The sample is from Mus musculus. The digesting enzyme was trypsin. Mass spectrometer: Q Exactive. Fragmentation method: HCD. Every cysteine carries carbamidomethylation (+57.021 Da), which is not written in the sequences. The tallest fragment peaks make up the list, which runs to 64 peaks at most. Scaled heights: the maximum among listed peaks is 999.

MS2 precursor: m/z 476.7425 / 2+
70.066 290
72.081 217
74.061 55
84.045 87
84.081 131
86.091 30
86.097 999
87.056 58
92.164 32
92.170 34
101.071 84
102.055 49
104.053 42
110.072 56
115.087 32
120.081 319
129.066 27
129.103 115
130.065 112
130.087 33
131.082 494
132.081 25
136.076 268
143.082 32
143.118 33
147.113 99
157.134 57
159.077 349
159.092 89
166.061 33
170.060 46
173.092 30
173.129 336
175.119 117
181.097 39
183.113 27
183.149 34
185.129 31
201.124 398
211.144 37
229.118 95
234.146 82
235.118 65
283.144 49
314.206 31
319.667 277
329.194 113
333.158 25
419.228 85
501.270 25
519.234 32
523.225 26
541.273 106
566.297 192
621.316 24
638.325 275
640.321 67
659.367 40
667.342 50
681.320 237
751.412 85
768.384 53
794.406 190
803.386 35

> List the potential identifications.
SALDFGQSK
Confidence in the match: 99%

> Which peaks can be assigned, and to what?
84.045 = imm. Q-NH3, 84.081 = imm. K-NH3, 86.097 = imm. L/I, 101.071 = imm. Q, 120.081 = imm. F, 129.103 = y1-H2O, 130.087 = y1-NH3, 131.082 = a2, 147.113 = y1, 157.134 = int. AL-CO, 159.077 = b2, 185.129 = int. AL, 201.124 = int. LD-CO, 229.118 = int. LD, 234.146 = y2, 333.158 = int. FGQ, 419.228 = y4, 566.297 = y5, 681.320 = y6, 794.406 = y7

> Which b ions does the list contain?
b2.